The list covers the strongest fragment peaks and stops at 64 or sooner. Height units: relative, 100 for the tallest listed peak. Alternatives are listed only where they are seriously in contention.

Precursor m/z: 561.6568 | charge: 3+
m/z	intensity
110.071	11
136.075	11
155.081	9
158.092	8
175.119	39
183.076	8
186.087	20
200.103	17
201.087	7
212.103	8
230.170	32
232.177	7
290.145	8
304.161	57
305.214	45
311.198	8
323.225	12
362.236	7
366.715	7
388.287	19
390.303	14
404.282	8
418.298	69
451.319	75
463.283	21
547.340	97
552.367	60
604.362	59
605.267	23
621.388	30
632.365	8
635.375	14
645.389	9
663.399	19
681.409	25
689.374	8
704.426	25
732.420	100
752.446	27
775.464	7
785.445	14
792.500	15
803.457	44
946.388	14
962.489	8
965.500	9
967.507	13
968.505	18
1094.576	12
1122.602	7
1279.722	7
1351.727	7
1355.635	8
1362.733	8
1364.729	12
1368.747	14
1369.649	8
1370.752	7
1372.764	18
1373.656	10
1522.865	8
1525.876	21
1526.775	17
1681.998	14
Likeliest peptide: (tmtpro)-LEGQAQAETK(tmtpro)
Estimated probability: 99%
Chemical formula: C60[13C]14H125N15[15N]4O24
Calculated mass: 1681.9496 Da
Explained intensity: 55%
Source protein: Pescadillo homolog (Pes1, Q9EQ61)
Protein positions: 250-259
Organism: Mus musculus
Residues whose order the peaks leave open: none
Fragment assignments:
158.092 internal GQ-CO
183.076 internal AE-H2O
186.087 internal GQ
200.103 internal QA
201.087 internal AE
305.214 tag ion
390.303 a1
418.298 b1
451.319 y1
547.340 b2
552.367 y2
604.362 b3
663.399 y3-H2O
681.409 y3
704.426 a4
732.420 b4
752.446 y4
775.464 a5
785.445 b5-H2O
803.457 b5

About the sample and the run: The sample derives from Mus musculus. The sample: material: chondrocytes; extract: total protein (unenriched); fraction: 10. Protein digestion was performed with trypsin. The peptides were measured on Orbitrap Fusion Lumos.